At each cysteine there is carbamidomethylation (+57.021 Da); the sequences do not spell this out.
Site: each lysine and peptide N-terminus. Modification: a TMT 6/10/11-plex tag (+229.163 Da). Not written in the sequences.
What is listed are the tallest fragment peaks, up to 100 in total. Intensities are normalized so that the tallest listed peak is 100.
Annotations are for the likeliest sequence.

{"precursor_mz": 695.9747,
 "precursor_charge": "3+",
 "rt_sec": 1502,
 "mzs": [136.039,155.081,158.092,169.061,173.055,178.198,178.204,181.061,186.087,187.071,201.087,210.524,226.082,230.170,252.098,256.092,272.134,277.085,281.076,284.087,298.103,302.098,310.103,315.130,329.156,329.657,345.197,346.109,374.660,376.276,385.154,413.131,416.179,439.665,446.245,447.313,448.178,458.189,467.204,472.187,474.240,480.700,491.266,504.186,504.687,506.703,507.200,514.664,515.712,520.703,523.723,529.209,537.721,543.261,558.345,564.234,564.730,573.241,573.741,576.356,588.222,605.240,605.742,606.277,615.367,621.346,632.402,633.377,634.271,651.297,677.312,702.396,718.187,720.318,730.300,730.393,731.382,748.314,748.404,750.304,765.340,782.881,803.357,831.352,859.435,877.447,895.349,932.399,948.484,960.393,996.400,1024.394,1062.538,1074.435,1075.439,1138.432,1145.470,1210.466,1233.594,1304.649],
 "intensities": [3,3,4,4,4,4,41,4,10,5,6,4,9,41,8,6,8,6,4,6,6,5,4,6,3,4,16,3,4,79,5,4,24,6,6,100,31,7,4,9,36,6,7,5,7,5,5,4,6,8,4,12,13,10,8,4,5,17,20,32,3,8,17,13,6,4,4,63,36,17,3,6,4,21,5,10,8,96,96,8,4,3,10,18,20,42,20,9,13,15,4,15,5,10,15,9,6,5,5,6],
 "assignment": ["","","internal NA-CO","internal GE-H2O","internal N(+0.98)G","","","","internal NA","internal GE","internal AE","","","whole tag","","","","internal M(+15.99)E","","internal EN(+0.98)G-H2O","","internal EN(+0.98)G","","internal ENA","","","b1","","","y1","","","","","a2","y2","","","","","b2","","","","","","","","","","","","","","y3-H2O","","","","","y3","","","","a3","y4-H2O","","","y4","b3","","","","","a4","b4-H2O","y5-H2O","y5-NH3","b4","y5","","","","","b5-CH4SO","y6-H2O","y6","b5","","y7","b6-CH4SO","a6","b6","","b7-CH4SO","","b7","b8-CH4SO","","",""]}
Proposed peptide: DECNM(+15.99)ENAEN(+0.98)GEAK [confident]
Modified residues: oxidation on M5 and deamidation on N10
Chemical formula: C76[13C]8H134N20[15N]2O35S2
Calculated mass: 2084.9032 Da
Precursor mass error: -0.5 ppm
Explained intensity: 65%
Cleavages seen: 13 of 13
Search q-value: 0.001
Protein: High mobility group nucleosome-binding domain-containing protein 5 (Hmgn5, Q9JL35)
Protein's organism: Mus musculus

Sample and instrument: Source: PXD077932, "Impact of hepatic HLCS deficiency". The sample is from Mus musculus. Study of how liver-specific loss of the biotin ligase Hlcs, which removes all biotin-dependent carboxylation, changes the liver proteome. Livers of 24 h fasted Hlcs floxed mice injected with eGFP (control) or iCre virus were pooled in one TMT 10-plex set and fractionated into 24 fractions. The sample: run type: fraction series; material: liver; genotype: Hlcs floxed; time: 24 h fasted; tmt mix: eGFP-injected control and iCre-injected Hlcs liver knockout; fraction: 22. Proteolysis: trypsin. The measurements used Orbitrap Fusion Lumos as the mass spectrometer and HCD for fragmentation.